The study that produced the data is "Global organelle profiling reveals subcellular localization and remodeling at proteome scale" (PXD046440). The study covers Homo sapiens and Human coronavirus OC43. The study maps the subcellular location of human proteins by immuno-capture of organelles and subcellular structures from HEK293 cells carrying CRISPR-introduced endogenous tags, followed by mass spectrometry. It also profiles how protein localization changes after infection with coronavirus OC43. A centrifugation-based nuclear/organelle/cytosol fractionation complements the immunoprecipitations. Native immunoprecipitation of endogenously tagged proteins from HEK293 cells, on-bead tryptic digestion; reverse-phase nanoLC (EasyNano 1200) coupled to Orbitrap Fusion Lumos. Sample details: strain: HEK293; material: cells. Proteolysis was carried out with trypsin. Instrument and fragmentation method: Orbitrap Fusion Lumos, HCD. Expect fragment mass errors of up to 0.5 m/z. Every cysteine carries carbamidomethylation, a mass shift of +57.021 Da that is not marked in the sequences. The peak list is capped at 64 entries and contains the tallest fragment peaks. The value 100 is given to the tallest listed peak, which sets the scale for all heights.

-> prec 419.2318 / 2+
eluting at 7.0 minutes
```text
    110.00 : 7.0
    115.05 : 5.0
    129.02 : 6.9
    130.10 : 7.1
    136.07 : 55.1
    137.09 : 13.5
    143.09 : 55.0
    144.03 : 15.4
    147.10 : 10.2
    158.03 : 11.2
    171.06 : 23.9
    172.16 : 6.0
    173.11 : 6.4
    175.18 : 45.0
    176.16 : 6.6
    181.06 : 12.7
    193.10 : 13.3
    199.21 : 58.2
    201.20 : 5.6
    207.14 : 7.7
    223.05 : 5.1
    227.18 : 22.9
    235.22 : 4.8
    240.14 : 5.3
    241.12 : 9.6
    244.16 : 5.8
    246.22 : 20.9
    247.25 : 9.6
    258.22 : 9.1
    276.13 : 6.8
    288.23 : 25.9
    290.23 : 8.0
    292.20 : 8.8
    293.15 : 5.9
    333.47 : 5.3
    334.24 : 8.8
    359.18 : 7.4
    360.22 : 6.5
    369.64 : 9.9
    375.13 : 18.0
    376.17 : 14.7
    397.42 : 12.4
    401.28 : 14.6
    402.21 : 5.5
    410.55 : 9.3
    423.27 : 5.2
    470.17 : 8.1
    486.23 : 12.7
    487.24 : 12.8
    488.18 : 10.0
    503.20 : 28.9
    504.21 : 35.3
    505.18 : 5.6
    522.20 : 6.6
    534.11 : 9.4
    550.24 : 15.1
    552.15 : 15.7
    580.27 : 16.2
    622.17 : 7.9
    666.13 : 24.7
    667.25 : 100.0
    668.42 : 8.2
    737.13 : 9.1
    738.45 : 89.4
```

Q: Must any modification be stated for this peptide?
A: No, none.

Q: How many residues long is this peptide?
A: Residue count: 7.

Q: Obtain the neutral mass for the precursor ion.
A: The calculation (m/z − 1.00728) × 2 returns 836.449 Da.

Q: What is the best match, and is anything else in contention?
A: IGYKNSR
Conf.: fairly confident

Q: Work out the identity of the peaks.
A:
- y1+, 175.18
- y3+, 376.17
- y4+, 504.21
- y5+, 667.25
- b2+, 171.06
- y1-NH3+, 158.03
- y3-NH3+, 359.18
- y4-H2O+, 486.23
- y4-NH3+, 487.24
- a2+, 143.09
- b3+ or y5++, 334.24
- imm. Y, 136.07
- y4+ isotope, 505.18
- y5+ isotope, 668.42

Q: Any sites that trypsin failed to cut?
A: Total missed: 1 (after K4).

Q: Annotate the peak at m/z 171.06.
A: The signal at m/z 171.06 is annotated b2+: the first 2 residues (IG), charge 1+.

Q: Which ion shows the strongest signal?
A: It is y5+ at m/z 667.25: the last 5 residues (YKNSR), charge 1+.